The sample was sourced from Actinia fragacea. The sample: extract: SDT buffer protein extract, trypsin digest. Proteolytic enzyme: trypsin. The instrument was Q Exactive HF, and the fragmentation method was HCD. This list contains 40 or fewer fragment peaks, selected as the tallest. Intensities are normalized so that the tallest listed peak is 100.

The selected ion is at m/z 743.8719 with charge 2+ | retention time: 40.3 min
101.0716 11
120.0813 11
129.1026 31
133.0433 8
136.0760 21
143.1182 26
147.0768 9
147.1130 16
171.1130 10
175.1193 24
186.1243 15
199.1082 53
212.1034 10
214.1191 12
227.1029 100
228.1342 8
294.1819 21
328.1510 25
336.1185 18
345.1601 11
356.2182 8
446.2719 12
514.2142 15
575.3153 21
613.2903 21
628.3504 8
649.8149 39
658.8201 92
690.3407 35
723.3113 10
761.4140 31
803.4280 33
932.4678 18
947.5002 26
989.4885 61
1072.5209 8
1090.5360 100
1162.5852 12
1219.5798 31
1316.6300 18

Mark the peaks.
mz,ion
175.1193,y1
446.2719,y4
575.3153,y5
690.3407,y6
803.4280,y7
932.4678,y8
989.4885,y9
1090.5360,y10
1219.5798,y11
1316.6300,y12
658.8201,y12²⁺
171.1130,b2
1072.5209,y10-H2O
649.8149,y12-H2O²⁺
143.1182,a2
199.1082,int. PE-CO
227.1029,int. PE
328.1510,int. PET
514.2142,int. PETGE

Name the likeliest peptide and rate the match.
GLPETGEIDEATVR - 0.99

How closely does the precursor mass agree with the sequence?
The calculated m/z is 743.8728, so the error is -1.2 ppm.